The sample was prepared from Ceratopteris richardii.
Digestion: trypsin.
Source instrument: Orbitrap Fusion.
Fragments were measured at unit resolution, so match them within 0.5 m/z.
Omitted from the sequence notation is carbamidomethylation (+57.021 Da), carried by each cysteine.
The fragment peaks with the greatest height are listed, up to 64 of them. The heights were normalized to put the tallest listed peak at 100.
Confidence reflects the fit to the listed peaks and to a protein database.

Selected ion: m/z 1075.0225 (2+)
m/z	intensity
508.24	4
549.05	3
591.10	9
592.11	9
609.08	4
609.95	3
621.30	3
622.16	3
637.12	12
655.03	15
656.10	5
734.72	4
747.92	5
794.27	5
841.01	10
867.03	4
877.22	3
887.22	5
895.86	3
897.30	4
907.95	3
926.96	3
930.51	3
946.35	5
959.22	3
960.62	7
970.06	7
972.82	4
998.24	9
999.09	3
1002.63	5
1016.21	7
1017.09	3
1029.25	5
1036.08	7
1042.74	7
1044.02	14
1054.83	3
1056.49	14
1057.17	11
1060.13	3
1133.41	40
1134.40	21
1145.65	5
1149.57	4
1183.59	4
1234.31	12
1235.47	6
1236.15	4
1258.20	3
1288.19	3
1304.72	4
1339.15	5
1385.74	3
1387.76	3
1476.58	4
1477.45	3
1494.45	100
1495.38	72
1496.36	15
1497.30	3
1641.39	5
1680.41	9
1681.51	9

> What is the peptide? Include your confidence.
{"M[+15.9949]GTYWPYTPSSQLLYGLR": "almost certain"}

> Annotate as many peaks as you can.
b5-H2O (637.12) | b5 (655.03) | b5 13C (656.10) | y14++ (841.01) | a7 (887.22) | y16++ (972.82) | b8-H2O (998.24) | b8-H2O 13C (999.09) | b8 (1016.21) | b8 13C (1017.09) | y10 (1133.41) | y10 13C (1134.40) | y11 (1234.31) | y11 13C (1235.47) | y13-H2O (1476.58) | y13 (1494.45) | y13 13C (1495.38) | b14 (1641.39) | y14 (1680.41) | y14 13C (1681.51)